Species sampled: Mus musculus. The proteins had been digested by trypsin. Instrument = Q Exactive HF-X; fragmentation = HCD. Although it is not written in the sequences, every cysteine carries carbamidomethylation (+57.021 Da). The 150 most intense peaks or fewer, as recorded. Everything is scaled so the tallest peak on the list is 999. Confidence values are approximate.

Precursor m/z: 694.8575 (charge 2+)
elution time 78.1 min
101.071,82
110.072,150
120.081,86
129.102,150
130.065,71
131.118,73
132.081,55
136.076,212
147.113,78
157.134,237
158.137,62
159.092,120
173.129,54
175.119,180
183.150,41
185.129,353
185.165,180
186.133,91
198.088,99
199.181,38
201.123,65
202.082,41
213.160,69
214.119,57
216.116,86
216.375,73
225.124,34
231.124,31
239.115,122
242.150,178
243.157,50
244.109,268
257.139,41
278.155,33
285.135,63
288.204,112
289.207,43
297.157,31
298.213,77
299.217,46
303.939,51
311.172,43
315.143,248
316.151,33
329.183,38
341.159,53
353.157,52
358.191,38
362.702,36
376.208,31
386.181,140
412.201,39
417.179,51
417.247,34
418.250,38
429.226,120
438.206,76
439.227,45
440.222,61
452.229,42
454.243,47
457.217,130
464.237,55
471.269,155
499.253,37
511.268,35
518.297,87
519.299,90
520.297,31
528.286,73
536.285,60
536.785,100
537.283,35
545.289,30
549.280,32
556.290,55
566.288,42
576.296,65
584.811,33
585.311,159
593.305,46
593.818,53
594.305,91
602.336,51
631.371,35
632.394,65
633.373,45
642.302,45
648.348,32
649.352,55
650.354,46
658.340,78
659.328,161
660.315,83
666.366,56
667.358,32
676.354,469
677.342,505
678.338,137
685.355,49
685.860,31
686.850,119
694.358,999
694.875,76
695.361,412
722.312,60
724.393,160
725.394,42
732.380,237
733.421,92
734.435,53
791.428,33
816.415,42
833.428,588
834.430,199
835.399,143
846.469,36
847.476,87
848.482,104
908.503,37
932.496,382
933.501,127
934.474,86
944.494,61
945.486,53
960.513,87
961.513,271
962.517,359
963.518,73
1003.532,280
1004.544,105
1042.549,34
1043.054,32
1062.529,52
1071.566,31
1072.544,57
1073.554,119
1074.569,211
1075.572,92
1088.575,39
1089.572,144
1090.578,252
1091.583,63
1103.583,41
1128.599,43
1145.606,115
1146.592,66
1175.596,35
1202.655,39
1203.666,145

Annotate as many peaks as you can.
y1 +R 175.119, y4 +PQA 471.269, y5 +N 585.311, y6 +F 732.380, y7 +T 833.428, y8 +V 932.496, y9 +A 1003.532, y10 +A 1074.569, y11 +A 1145.606, b2 +GW 244.109, b3 +A 315.143, b4 +A 386.181, b5 +A 457.217, b6 +V 556.290, y4-NH3 454.243, a2 216.116, a4 358.191, a5 429.226, int. AAA 214.119, int. AAV 242.150, int. PQA 297.157, imm Q 101.071, imm F 120.081, imm W 159.092, int. AAV isotope 243.157, y7 isotope 834.430, y8 isotope 933.501, y9 isotope 1004.544, y10 isotope 1075.572

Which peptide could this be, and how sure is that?
GWAAAVTFNPQAR
Confidence: 0.99
Looks chimeric with: ALLQNNTLTELR, charge 2, m/z 693.39; its peaks: b2 185.129, y2 288.204, b3 298.213, y3 417.247, y4 518.297, y7 846.469, y8 960.513, y9 1088.575